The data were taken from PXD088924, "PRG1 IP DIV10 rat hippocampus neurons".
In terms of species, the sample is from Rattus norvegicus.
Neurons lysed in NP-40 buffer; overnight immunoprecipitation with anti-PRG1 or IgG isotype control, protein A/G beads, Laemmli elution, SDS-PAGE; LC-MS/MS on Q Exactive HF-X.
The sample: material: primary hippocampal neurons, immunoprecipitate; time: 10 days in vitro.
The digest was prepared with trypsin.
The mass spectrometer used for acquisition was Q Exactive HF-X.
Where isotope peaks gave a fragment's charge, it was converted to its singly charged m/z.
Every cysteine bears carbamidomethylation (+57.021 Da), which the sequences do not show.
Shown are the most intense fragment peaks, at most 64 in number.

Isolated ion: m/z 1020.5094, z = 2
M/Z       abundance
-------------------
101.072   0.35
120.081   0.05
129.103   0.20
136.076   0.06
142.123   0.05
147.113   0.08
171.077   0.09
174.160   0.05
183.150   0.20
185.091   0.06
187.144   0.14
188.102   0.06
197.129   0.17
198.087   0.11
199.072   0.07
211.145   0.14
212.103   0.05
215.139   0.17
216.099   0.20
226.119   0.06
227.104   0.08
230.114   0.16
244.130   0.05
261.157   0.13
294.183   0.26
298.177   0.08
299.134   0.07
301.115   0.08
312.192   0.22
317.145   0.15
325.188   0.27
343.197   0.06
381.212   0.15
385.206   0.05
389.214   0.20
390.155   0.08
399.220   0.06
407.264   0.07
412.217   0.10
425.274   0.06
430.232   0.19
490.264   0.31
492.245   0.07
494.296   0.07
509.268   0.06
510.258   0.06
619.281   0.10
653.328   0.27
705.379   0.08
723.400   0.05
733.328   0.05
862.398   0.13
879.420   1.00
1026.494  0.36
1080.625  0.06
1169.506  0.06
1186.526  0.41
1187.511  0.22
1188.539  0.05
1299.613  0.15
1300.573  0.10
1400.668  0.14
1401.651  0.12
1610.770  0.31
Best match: ITQSPLTICFPEYTGANK, high
Modified residues: only the fixed ones
Theoretical neutral mass: 2039.0034 Da
Share of listed intensity explained: 81%
Bond coverage: 13 of 17
Interpreted peaks: 147.11 y1, 261.16 y2, 389.21 y4, 490.26 y5, 653.33 y6, 879.42 y8, 1026.49 y9, 1186.53 y10, 1299.61 y11, 1400.67 y12, 1610.77 y14, 215.14 b2, 343.20 b3, 430.23 b4, 129.10 y1-H2O, 244.13 y2-NH3, 862.40 y8-NH3, 1169.51 y10-NH3, 197.13 b2-H2O, 325.19 b3-H2O, 412.22 b4-H2O, 509.27 b5-H2O, 510.26 b5-NH3, 723.40 b7-H2O, 187.14 a2, 183.15 int PL-CO, 185.09 int SP, 188.10 int QS-CO, 198.09 int QS-H2O, 211.15 int PL, 212.10 int TQ-H2O, 216.10 int QS, 227.10 int PE, 230.11 int TQ, 294.18 int PLT-H2O, 298.18 int SPL, 299.13 int TQS-H2O, 312.19 int PLT, 317.15 int TQS, 425.27 int PLTI, 101.07 Imm-Q, 120.08 Imm-F, 136.08 Imm-Y